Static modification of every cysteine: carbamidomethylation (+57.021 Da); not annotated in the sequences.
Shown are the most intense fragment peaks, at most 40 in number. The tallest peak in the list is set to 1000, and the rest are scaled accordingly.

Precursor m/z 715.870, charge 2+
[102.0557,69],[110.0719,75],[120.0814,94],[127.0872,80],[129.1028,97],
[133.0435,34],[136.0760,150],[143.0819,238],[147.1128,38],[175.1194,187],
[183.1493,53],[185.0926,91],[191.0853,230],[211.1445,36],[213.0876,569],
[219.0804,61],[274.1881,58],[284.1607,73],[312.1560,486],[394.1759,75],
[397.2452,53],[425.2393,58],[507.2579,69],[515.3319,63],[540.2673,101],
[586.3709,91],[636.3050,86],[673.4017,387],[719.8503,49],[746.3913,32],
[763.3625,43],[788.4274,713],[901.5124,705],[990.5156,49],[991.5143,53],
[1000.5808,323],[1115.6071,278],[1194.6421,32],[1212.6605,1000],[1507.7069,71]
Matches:
1) SMPDVLDSAQLVR (firm)
Modified residues: none
Elemental formula: C60H103N17O21S
Calculated mass: 1429.7235 Da
Intensity explained: 77%
Cleavages seen: 10 of 12
Protein's organism: Enterobacter cloacae
Neutral mass: 1429.725 Da
Order not fixed by the main ion series: S1-M2, Q10-L11
Ion assignments:
175.1194	y1
185.0926	internal PD-CO
191.0853	a2
213.0876	internal PD
219.0804	b2
274.1881	y2
312.1560	internal PDV
425.2393	internal PDVL
515.3319	y4
540.2673	internal PDVLD
586.3709	y5
673.4017	y6
788.4274	y7
901.5124	y8
1000.5808	y9
1115.6071	y10
1194.6421	y11-H2O
1212.6605	y11

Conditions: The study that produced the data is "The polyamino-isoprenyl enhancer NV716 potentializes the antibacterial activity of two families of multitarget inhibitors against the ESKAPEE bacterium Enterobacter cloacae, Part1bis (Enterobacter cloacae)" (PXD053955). The origin of the sample is Enterobacter cloacae. The sample: strain: ATCC 23355; material: cell lysate; extract: streptavidin enrichment of click-labelled proteins. Proteins were cut into peptides with trypsin. The spectra were recorded on Q Exactive Plus. Where isotope peaks gave a fragment's charge, it was converted to its singly charged m/z.